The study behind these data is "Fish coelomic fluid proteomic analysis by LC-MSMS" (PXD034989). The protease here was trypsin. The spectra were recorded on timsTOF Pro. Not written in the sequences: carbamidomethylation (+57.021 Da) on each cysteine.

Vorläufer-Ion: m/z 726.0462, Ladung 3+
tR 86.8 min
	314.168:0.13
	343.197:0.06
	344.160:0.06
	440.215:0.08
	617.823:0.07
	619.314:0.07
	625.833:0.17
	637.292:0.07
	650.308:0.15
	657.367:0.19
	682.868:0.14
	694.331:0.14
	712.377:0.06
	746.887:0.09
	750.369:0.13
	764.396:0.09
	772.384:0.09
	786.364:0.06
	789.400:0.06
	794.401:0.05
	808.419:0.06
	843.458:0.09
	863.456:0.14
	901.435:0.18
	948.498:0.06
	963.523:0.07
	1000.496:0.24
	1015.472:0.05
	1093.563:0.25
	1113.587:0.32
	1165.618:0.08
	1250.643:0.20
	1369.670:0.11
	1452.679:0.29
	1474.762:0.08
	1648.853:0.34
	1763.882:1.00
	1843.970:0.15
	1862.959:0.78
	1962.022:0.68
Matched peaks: y6 657.37 | y7 +D 772.38 | y8 +E 901.44 | y9 +V 1000.50 | y10 +L 1113.59 | y11 +H 1250.64 | y11^2 625.83 | y13^2 +EL 746.89 | y15 +GV 1648.85 | y16 +D 1763.88 | y17 +V 1862.96 | y18 +V 1962.02 | b3 +DVV 314.17 | y13-H2O 1474.76
Matches: {"DVVVDGVELHLVEDALNSPR": "99%"}
Elemental formula: C94H154N26O33
Monoisotopic mass: 2175.1172 Da
Precursor error: -0.2 ppm
Share of listed intensity explained: 63%
From protein: Agrin (agrn, A0A8D0AV65)
Location: 2057-2076
Measured neutral mass: 2175.117 Da
Order taken from the database: D1-V2, G6-V7, E8-L9, A15-R20